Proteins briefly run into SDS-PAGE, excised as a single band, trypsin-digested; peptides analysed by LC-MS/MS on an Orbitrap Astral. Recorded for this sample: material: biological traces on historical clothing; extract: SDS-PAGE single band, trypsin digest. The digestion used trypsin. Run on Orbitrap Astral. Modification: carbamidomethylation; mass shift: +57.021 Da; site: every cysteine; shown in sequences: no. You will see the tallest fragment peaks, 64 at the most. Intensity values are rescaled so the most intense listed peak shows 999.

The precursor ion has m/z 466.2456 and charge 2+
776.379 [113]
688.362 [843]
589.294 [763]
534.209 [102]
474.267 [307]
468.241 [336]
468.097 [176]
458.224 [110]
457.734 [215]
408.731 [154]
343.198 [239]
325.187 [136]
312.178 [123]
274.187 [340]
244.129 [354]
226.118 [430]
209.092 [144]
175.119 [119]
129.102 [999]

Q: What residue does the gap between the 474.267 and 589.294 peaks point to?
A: The spacing comes out at 115.027. That corresponds to aspartate (D), residue mass 115.027.

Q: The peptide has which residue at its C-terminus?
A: It is arginine (R).

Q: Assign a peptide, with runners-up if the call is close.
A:
#1 DKVDAEVR	secure, 99%

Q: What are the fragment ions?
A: 175.119 -> y1 | 226.118 -> b2-H2O | 244.129 -> b2 | 274.187 -> y2 | 325.187 -> b3-H2O | 343.198 -> b3 | 408.731 -> y7++ | 457.734 -> p-NH3++ | 458.224 -> b4 | 474.267 -> y4 | 589.294 -> y5 | 688.362 -> y6